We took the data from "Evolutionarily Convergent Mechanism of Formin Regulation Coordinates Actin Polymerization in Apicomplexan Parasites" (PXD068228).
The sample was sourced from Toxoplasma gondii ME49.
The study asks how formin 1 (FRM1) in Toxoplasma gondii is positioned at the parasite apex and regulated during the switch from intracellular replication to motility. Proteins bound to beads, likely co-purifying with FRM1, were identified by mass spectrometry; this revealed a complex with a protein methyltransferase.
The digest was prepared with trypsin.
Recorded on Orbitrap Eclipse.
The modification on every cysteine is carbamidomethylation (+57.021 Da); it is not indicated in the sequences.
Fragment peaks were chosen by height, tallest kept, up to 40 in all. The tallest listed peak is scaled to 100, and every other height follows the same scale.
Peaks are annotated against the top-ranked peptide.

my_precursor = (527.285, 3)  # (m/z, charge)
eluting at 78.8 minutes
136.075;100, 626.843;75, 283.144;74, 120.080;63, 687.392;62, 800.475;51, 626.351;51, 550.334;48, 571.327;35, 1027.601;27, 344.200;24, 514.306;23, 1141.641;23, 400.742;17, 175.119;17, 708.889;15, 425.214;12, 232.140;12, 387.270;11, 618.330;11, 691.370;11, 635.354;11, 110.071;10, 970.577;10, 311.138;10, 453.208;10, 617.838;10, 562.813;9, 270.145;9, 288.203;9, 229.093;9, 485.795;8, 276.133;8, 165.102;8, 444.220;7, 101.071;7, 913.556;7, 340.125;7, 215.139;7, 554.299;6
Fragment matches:
y_1 +R: 175.12
y_2 +L: 288.20
y_3 +V: 387.27
y_4 +Y: 550.33
y_5 +H: 687.39
y_5²⁺: 344.20
y_6 +L: 800.48
y_6²⁺: 400.74
y_7 +I: 913.56
y_8 +G: 970.58
y_8²⁺: 485.80
y_9 +G: 1027.60
y_9²⁺: 514.31
y_10 +N: 1141.64
y_10²⁺: 571.33
y_11²⁺ +Q: 635.35
y_12²⁺ +F: 708.89
b_2 +YF: 311.14
y_10-NH3²⁺: 562.81
y_11-NH3²⁺: 626.84
a_2: 283.14
int. NGG: 229.09
int. FQ: 276.13
immonium Q: 101.07
immonium H: 110.07
immonium F: 120.08
immonium Y: 136.08
Rank 1: YFQNGGILHYVLR - confident
Formula: C75H110N20O18; Monoisotopic mass: 1578.8307 Da; Explained intensity: 83%; Bonds covered: 12 of 12; Protein match: aconitate hydratase (TGME49_226730, A0A125YJV5); Protein positions: 1033-1045; Precursor neutral mass: 1578.833 Da